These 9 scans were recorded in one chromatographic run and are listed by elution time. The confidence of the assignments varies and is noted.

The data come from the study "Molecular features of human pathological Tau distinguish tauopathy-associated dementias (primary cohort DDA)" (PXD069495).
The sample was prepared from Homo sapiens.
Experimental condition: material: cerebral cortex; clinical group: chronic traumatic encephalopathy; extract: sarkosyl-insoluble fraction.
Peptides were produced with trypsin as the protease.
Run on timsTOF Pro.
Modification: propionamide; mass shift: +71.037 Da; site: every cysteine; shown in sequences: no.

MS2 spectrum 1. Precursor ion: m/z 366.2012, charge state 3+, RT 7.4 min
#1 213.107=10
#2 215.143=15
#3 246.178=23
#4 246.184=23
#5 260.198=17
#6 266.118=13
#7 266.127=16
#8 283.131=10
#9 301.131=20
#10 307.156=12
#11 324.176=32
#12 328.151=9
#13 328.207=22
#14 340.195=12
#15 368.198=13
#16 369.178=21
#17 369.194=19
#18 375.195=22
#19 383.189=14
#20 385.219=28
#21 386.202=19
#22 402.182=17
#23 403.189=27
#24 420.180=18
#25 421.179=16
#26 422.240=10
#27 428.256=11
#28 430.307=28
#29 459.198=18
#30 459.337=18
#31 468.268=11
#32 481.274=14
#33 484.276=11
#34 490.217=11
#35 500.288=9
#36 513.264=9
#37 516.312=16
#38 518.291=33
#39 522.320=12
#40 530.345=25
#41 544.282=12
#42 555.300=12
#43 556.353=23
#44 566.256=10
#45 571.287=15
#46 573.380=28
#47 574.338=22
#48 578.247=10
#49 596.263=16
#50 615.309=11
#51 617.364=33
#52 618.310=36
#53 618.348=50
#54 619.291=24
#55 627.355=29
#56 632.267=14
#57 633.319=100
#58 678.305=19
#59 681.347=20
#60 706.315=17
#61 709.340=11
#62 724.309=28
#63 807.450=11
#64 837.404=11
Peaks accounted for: 260.198 = y2, 430.307 = y4, 266.127 = b3, 403.189 = b4, 566.256 = b5, 724.309 = b7, 837.404 = b8, 706.315 = b7-H2O
Proposed peptides:
#1 GAHHYTGLLK - 0.90
PTMs: none; Precursor mass error: -0.7 ppm; Neutral mass: 1095.582 Da; Order not shown by the fragments: G1-H3, L9-K10

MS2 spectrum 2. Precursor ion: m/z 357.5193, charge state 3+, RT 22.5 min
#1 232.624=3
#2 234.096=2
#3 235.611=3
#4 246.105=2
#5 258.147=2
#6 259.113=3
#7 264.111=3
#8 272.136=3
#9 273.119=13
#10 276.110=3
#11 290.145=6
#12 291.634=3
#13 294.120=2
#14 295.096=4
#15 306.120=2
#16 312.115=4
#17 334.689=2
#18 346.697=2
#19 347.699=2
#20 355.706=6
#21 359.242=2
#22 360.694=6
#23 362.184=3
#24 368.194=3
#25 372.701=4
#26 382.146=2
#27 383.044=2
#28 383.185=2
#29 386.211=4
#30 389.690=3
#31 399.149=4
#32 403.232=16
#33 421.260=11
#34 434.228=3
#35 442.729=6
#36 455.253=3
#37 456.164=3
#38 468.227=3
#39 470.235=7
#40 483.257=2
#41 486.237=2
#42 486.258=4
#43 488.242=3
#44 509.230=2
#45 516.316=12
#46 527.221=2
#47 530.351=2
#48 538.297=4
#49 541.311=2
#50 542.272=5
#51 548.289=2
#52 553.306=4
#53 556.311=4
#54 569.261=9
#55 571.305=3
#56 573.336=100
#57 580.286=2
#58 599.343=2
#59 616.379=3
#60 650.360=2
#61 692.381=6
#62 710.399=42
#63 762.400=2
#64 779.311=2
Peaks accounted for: 290.145 = y2, 403.232 = y3, 516.316 = y4, 573.336 = y5, 710.399 = y6, 355.706 = y6²⁺, 442.729 = y7²⁺, 486.237 = y8²⁺, 272.136 = y2-H2O, 273.119 = y2-NH3, 556.311 = y5-NH3, 692.381 = y6-H2O, 346.697 = y6-H2O²⁺, 312.115 = int(CH), 399.149 = int(SCH), 421.260 = int(HGLL)
Proposed peptides:
#1 VSCHGLLDR - 0.99
PTMs: only the fixed ones; Precursor mass error: +2.1 ppm; Neutral mass: 1069.536 Da; Order not shown by the fragments: D8-R9

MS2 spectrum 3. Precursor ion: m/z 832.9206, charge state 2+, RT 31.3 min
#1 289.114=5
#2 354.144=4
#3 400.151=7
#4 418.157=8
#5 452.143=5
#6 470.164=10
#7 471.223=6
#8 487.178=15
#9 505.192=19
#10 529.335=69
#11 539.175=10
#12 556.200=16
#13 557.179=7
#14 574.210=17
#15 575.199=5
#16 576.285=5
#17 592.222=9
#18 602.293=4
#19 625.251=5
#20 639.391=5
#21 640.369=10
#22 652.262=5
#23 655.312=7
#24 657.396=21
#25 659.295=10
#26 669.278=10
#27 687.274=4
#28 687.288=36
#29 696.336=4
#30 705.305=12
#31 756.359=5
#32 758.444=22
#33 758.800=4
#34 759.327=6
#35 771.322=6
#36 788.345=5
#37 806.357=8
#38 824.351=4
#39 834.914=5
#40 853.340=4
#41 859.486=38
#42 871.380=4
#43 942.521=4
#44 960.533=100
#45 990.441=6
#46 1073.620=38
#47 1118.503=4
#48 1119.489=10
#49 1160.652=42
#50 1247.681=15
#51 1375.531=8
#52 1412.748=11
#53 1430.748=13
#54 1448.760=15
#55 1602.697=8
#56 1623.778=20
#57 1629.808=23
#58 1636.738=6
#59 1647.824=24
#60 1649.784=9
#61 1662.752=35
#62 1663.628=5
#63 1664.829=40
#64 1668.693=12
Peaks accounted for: 529.335 = y5, 657.396 = y6, 758.444 = y7, 859.486 = y8, 960.533 = y9, 1073.620 = y10, 1160.652 = y11, 1247.681 = y12, 1448.760 = y14, 418.157 = b4, 505.192 = b5, 592.222 = b6, 705.305 = b7, 806.357 = b8, 639.391 = y6-H2O, 640.369 = y6-NH3, 942.521 = y9-H2O, 1430.748 = y14-H2O, 400.151 = b4-H2O, 487.178 = b5-H2O, 574.210 = b6-H2O, 575.199 = b6-NH3, 687.288 = b7-H2O, 788.345 = b8-H2O, 990.441 = b10-H2O, 1118.503 = b11-H2O, 1119.489 = b11-NH3, 1664.829 = prec, 289.114 = int(SNS)
Proposed peptides:
#1 SESNSSITTTQPTIAK - 0.99
PTMs: none; Precursor mass error: +0.1 ppm; Neutral mass: 1663.827 Da; Order not shown by the fragments: S1-E2, S3-N4, P12-K16

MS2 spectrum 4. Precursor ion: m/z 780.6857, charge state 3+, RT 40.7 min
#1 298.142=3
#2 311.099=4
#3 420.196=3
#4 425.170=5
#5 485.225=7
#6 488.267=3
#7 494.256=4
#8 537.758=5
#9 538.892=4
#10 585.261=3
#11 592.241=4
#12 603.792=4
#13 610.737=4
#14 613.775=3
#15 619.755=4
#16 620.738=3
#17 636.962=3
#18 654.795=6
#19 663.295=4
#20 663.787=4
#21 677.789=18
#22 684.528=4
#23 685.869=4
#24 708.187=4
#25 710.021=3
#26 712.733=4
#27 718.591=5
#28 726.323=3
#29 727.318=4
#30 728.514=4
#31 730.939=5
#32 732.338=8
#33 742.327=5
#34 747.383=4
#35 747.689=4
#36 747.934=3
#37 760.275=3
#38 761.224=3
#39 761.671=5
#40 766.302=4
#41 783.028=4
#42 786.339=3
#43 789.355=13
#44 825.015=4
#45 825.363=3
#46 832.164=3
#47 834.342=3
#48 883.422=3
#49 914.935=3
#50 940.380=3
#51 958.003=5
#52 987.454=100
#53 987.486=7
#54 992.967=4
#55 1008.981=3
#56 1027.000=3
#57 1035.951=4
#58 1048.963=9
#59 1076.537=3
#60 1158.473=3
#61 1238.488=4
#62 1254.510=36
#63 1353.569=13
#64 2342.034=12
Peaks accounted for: 732.338 = y6, 789.355 = y7, 987.454 = y9, 1048.963 = y20²⁺, 592.241 = b11²⁺, 1254.510 = b12, 1353.569 = b13, 485.225 = y9-H2O²⁺
Proposed peptides:
#1 NEDFAAHPGEDAVPTGPDCQAK - 0.90
PTMs: only the fixed ones; Precursor mass error: +9.7 ppm; Neutral mass: 2339.035 Da; Order not shown by the fragments: N1-E2, D3-D11, P14-T15, P17-K22

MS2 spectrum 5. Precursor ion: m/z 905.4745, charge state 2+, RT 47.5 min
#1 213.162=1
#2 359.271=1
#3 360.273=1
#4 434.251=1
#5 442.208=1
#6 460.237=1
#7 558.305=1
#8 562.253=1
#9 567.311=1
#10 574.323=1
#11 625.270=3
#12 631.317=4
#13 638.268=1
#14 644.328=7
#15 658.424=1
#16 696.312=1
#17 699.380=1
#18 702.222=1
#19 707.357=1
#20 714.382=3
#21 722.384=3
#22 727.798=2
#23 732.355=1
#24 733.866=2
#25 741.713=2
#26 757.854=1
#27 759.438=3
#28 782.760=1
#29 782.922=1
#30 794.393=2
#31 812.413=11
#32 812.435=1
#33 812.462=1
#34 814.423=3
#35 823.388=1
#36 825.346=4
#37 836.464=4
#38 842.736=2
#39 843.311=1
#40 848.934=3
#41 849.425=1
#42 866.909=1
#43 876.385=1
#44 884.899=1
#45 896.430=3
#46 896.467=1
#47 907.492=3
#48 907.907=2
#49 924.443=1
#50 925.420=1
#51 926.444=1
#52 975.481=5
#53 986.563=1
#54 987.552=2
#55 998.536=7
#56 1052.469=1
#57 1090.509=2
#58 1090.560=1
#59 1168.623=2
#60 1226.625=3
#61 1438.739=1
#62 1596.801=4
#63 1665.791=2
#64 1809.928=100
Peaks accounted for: 460.237 = y4, 644.328 = y6, 812.413 = y8, 975.481 = y9, 848.934 = y15²⁺, 722.384 = b6, 998.536 = b8, 567.311 = b5-H2O, 896.467 = prec-H2O²⁺
Proposed peptides:
#1 LTIQEHLYPAPSSPEK - 0.90
PTMs: none; Precursor mass error: +2.0 ppm; Neutral mass: 1808.934 Da; Order not shown by the fragments: T2-H6, P9-A10, P11-S12, S13-K16

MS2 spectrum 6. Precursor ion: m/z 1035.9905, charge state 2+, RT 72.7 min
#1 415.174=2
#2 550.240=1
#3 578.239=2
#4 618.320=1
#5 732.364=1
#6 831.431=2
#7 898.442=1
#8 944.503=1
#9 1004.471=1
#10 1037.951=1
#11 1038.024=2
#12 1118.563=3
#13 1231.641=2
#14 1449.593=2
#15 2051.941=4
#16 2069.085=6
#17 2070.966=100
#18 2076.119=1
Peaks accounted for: 618.320 = y5, 732.364 = y6, 831.431 = y7, 944.503 = y8, 1118.563 = y9, 1231.641 = y10, 415.174 = b4, 578.239 = b5, 550.240 = a5, 2070.966 = prec
Proposed peptides:
#1 GYGHYFDLCLVNSNLER - 0.90
PTMs: only the fixed ones; Precursor mass error: +1.7 ppm; Neutral mass: 2069.966 Da; Order not shown by the fragments: G1-H4, F6-D7, S13-R17

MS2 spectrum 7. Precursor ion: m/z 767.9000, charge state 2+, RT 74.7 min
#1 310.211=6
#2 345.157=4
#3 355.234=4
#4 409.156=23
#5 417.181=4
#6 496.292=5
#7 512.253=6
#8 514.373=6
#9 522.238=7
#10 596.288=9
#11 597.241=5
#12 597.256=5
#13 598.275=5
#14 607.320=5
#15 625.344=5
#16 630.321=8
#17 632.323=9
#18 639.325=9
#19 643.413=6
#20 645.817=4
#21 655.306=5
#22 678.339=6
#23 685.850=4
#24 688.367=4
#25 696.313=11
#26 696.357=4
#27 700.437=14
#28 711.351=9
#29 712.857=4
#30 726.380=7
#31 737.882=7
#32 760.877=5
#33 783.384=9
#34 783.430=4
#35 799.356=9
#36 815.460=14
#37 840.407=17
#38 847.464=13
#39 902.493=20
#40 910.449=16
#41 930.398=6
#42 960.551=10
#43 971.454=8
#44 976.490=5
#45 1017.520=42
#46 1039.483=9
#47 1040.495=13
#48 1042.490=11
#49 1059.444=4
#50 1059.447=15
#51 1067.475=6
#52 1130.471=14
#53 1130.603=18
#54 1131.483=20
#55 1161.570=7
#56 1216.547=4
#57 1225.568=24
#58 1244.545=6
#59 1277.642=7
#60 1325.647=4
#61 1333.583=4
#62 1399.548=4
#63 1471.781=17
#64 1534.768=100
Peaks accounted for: 597.241 = y4, 696.313 = y5, 910.449 = y7, 1039.483 = y8, 1225.568 = y9, 711.351 = y11²⁺, 310.211 = b3, 496.292 = b4, 625.344 = b5, 726.380 = b6, 1161.570 = y9-CH4SO, 607.320 = b5-H2O, 1534.768 = prec
Proposed peptides:
#1 LPVWETIVCTM(ox)R - 0.99
PTMs: oxidation on M11; Precursor mass error: +11.1 ppm; Neutral mass: 1533.785 Da; Order not shown by the fragments: P2-V3, C9-R12

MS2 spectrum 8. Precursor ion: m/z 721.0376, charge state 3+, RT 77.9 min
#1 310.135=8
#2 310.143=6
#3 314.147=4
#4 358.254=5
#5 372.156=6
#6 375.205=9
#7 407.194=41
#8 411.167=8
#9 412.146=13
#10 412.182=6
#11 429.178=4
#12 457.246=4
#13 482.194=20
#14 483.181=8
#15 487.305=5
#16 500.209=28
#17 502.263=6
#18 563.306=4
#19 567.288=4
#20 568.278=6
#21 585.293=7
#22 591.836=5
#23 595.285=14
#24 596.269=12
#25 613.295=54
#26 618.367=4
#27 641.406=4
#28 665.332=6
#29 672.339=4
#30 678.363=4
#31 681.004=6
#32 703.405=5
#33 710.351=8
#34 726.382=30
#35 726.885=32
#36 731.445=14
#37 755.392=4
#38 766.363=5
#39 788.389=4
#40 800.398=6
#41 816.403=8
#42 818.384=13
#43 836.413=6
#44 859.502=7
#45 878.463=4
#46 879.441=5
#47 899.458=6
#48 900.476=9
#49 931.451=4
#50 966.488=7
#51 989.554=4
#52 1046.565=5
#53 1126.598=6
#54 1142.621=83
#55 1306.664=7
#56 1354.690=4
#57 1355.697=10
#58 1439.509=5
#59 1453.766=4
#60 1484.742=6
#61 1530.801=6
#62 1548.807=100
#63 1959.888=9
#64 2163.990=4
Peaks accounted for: 618.367 = y5, 731.445 = y6, 859.502 = y7, 1142.621 = y10, 1354.690 = y12, 726.382 = y13²⁺, 1548.807 = y14, 314.147 = b3, 429.178 = b4, 500.209 = b5, 613.295 = b6, 710.351 = b7, 563.306 = y10-NH3²⁺, 1530.801 = y14-H2O, 411.167 = b4-H2O, 412.146 = b4-NH3, 482.194 = b5-H2O, 483.181 = b5-NH3, 595.285 = b6-H2O, 596.269 = b6-NH3, 375.205 = int(IFN), 407.194 = int(PPPD), 412.182 = int(PGEQ), 672.339 = int(PGEQIF), 726.885 = y13²⁺ 13C
Proposed peptides:
#1 QGQDAIPPPDPGEQIFNLPK - 0.99
PTMs: none; Precursor mass error: +2.7 ppm; Neutral mass: 2160.091 Da; Order not shown by the fragments: Q1-Q3, P9-D10, P11-E13, F16-K20

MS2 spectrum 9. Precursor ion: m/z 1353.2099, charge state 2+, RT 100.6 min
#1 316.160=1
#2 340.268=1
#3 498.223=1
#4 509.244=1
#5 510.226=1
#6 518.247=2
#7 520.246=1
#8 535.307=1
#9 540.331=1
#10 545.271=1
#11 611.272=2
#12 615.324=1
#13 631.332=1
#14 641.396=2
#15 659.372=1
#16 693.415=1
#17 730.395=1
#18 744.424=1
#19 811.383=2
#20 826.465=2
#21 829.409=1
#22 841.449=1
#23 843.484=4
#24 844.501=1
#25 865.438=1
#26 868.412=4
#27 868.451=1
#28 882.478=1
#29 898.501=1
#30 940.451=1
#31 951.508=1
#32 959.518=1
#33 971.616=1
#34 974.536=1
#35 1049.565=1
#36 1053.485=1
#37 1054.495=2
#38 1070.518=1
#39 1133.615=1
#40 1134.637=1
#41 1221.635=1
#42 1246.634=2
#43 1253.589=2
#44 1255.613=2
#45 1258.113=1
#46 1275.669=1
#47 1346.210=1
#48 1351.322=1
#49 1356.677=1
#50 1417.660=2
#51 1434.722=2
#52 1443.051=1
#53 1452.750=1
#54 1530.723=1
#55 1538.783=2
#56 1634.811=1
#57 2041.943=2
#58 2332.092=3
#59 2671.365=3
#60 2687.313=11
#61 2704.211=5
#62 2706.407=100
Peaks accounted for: 535.307 = y5, 971.616 = y9, 730.395 = y13²⁺, 545.271 = b6, 959.518 = b10, 1246.634 = b13, 865.438 = y16-NH3²⁺
Proposed peptides:
#1 YGGPLGITISGTEEPFDPIIISSLTK - 0.60
#2 something unlisted - 0.40
Neutral mass: 2704.405 Da
Probably mixed in: TTSDLLLVMSNLYSLNAGSLTM(ox)SEK, charge 2, m/z 1352.67; its peaks: 510.226 = y4, 518.247 = b5, 611.272 = y5, 631.332 = b6, 811.383 = y7, 843.484 = b8, 868.412 = y8, 1053.485 = y10, 1538.783 = b14